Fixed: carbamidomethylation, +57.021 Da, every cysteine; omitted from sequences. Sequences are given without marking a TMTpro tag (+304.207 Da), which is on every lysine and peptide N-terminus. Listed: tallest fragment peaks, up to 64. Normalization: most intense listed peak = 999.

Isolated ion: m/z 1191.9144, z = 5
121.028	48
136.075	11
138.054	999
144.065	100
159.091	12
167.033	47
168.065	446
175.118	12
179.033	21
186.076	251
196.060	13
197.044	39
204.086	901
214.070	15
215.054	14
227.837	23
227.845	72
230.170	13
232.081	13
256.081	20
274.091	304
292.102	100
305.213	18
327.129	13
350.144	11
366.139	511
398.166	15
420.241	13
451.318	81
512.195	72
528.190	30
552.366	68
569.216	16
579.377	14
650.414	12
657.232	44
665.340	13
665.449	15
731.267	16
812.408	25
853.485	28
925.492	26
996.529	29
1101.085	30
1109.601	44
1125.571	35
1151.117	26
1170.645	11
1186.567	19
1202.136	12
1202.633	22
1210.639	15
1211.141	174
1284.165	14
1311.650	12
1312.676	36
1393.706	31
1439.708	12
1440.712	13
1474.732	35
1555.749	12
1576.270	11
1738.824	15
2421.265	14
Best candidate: DASSFLAEWQNITK plus an N-glycan near 3737 Da; its composition is open [highly likely, 90%]
Fragment annotation: 138.054 HexNAc fragment oxonium | 144.065 HexNAc fragment oxonium | 159.091 imm W | 168.065 HexNAc-2H2O oxonium | 186.076 HexNAc-H2O oxonium | 204.086 HexNAc oxonium | 274.091 NeuAc-H2O oxonium | 292.102 NeuAc oxonium | 305.213 intact tag | 366.139 HexHexNAc oxonium | 420.241 b1 | 451.318 y1 | 512.195 HexHexNAcFuc oxonium | 528.190 Hex2HexNAc oxonium | 552.366 y2 | 657.232 HexHexNAcNeuAc oxonium | 665.340 b4 | 665.449 y3 | 812.408 b5 | 925.492 b6 | 996.529 b7 | 1109.601 Y0(2+) | 1125.571 b8 | 1211.141 Y1(2+) | 1284.165 Y1+Fuc(2+) | 1311.650 b9 | 1312.676 Y2(2+) | 1393.706 Y3(2+) | 1439.708 b10 | 1440.712 b10 13C | 1474.732 Y4(2+) | 1555.749 Y5(2+) | 2421.265 Y1

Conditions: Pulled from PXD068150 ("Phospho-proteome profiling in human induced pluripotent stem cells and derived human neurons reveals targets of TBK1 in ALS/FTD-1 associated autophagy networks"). The biological material was derived from Homo sapiens. Recorded for this sample: method: TMTpro 18-plex, Orbitrap HCD MS2. Enzyme used for proteolysis: trypsin. Frag. method: HCD.